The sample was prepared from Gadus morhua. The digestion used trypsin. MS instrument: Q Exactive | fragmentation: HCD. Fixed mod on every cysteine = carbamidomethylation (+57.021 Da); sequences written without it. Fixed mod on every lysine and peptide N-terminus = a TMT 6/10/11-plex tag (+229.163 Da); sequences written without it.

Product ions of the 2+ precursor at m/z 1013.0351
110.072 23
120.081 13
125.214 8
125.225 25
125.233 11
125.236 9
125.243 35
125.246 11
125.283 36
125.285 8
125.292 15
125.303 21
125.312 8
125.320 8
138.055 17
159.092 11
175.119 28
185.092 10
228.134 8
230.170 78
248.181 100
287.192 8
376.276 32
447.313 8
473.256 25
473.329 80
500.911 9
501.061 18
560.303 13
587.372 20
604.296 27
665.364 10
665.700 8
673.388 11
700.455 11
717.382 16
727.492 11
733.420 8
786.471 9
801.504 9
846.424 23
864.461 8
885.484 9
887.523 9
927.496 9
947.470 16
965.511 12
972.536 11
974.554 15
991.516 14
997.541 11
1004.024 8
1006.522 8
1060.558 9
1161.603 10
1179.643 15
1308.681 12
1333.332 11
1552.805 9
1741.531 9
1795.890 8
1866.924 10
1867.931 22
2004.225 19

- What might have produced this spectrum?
  GGEMIETLTMGSTTLVR, 0.99

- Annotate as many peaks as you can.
  230.170: whole tag
175.119: y1
604.296: b4
473.256: b3
846.424: b6
717.382: b5
947.470: b7
1179.643: y11
1308.681: y12
965.511: y9
1161.603: b9
1060.558: b8
1552.805: y14
733.420: y7
1004.024: parent-18^2+
287.192: b1
864.461: y8

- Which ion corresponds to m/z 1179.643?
  Ion y11 is the peak at m/z 1179.643: the last 11 residues (TLTMGSTTLVR), charge 1+.

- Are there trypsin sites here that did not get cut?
  Count: 0.

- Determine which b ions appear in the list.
  b1, b3, b4, b5, b6, b7, b8 and b9.

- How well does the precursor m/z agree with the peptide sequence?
  +3.5 ppm, based on a calculated m/z of 1013.0315.